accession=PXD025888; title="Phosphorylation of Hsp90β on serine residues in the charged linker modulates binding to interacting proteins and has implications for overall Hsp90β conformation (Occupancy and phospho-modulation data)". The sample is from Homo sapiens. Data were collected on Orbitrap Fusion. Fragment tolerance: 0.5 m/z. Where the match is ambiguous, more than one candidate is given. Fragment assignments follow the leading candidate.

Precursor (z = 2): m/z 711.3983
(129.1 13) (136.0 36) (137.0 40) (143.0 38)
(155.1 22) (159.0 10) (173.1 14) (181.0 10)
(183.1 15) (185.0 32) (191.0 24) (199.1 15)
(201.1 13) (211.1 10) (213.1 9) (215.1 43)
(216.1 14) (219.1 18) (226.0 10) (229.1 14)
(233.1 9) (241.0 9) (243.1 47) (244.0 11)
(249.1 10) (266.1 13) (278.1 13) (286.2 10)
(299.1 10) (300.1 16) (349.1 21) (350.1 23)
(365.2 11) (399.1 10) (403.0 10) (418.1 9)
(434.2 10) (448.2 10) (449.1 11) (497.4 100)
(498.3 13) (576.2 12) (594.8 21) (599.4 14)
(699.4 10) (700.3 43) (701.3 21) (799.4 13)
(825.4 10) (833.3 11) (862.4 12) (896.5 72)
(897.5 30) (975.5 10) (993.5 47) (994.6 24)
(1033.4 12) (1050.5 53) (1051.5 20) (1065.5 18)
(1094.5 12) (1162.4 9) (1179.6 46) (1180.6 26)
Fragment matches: 185.0 is y1; 286.2 is y2; 399.1 is y3; 599.4 is y5; 700.3 is y6; 799.4 is y7; 896.5 is y8; 993.5 is y9; 497.4 is y9(2+); 1050.5 is y10; 1179.6 is y11; 243.1 is b2; 975.5 is y9-H2O; 215.1 is a2; 701.3 is y6+i; 897.5 is y8+i; 994.6 is y9+i; 1051.5 is y10+i; 1180.6 is y11+i
ID: LEEGPPVTTVLTR[Label:13C(6)15N(4)] - almost certain
PTMs: a heavy SILAC label on R13
Monoisotopic mass: 1420.7801 Da
Share of listed intensity explained: 50%
Bond coverage: 10 of 12
Neutral mass: 1420.782 Da
Order not fixed by the main ion series: L1-E2, T9-V10